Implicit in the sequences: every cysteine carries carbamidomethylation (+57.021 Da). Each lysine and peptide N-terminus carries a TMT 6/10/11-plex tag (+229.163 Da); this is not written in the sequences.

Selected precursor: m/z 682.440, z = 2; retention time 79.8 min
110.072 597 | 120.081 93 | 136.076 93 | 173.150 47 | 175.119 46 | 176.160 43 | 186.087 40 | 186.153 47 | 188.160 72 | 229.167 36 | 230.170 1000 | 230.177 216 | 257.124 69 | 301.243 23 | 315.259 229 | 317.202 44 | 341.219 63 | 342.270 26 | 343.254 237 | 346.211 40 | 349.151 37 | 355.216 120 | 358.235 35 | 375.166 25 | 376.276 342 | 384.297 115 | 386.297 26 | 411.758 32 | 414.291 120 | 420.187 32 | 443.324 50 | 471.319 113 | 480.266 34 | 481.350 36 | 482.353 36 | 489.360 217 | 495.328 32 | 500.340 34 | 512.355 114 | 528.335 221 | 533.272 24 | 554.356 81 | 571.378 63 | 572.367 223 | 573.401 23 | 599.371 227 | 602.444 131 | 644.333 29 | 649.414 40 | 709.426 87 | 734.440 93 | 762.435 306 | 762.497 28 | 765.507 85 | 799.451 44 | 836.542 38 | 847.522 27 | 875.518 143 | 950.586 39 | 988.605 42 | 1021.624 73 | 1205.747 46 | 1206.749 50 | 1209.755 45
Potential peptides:
* IANAYIIK - 99%
Calculated monoisotopic mass: 1362.8641 Da
Intensity explained: 58%
Bond coverage: 7 of 7
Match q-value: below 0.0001
From protein: Regulator of microtubule dynamics protein 1 (RMDN1, Q96DB5)
Residues: 184-191
Precursor neutral mass: 1362.865 Da
Residues the ladder does not order: none
Assigned peaks: 376.276 = y1 +K; 489.360 = y2 +I; 602.444 = y3 +I; 765.507 = y4 +Y; 836.542 = y5 +A; 950.586 = y6 +N; 1021.624 = y7 +A; 343.254 = b1 +I; 414.291 = b2 +A; 528.335 = b3 +N; 599.371 = b4 +A; 762.435 = b5 +Y; 875.518 = b6 +I; 988.605 = b7 +I; 315.259 = a1; 386.297 = a2; 500.340 = a3; 571.378 = a4; 734.440 = a5; 847.522 = a6; 257.124 = int ANA; 349.151 = int NAY; 420.187 = int ANAY; 136.076 = immonium Y; 230.170 = intact tag

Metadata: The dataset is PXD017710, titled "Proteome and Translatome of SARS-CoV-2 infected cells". Origin (species): Homo sapiens. Experimental condition: run type: fraction series; material: cells; fraction: 7. Proteolytic enzyme: trypsin. Instrument: Q Exactive HF, HCD.